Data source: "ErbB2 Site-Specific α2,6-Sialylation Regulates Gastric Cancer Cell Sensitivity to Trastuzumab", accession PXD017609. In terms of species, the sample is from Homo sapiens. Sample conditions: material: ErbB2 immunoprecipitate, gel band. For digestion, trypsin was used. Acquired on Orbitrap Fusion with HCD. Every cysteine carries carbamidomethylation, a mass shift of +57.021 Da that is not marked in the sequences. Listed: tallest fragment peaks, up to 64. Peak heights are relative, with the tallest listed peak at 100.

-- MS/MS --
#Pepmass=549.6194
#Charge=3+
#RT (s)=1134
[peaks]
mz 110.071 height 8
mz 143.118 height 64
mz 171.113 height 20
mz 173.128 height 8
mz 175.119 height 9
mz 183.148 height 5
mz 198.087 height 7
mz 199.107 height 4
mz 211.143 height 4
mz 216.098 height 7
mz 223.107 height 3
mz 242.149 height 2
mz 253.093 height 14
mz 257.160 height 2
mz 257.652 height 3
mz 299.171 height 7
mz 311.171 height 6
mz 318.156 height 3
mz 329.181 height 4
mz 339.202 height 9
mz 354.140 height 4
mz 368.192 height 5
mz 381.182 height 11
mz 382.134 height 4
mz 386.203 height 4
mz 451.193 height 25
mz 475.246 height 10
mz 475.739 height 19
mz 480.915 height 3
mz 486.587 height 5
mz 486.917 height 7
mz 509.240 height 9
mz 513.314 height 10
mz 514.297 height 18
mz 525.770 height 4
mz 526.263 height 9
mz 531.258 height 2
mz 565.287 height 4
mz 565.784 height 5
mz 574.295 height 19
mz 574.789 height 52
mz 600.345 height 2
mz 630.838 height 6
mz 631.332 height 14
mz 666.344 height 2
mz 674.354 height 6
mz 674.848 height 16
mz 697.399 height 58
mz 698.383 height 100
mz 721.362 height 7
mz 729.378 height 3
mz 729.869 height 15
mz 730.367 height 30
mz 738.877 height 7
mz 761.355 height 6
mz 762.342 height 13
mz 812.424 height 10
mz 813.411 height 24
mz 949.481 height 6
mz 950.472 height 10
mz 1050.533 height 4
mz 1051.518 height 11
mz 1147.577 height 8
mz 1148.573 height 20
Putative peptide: GLQSLPTHDPSPLQ(+0.98)R [high]
Modified residues: deamidation on Q14; Elemental formula: C71H115N21O24; Theoretical neutral mass: 1645.8424 Da; Precursor error: -3.6 ppm; Explained intensity: 71%; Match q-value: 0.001; Protein: Receptor tyrosine-protein kinase erbB-2 (ERBB2, P04626); Species: Homo sapiens; Observed mass: 1645.836 Da; Order not fixed by the main ion series: G1-L2, P10-S11, P12-Q14
Marked peaks: y6 at 698.383, a2 at 143.118, y10++ at 574.789, y13-NH3++ at 730.367, int. PTHD at 451.193, y7 at 813.411, y10 at 1148.573, b2 at 171.113, y8++ at 475.739, y4 at 514.297, y12++ at 674.848, y13-H2O++ at 729.869, int. HD at 253.093, y11++ at 631.332, y9 at 1051.518, b9++ at 475.246, y8 at 950.472, y1 at 175.119, y9++ at 526.263, imm. H at 110.071, int. QS-H2O at 198.087, b3 at 299.171, y13++ at 738.877, int. QS at 216.098, b9 at 949.481, int. LQS-H2O at 311.171, y10-H2O++ at 565.784, int. LP-CO at 183.148, b4-H2O at 368.192, int. LP at 211.143, b4 at 386.203, int. LQS at 329.181, int. PT at 199.107, int. THD at 354.140, y4++ at 257.652, int. LQ at 242.149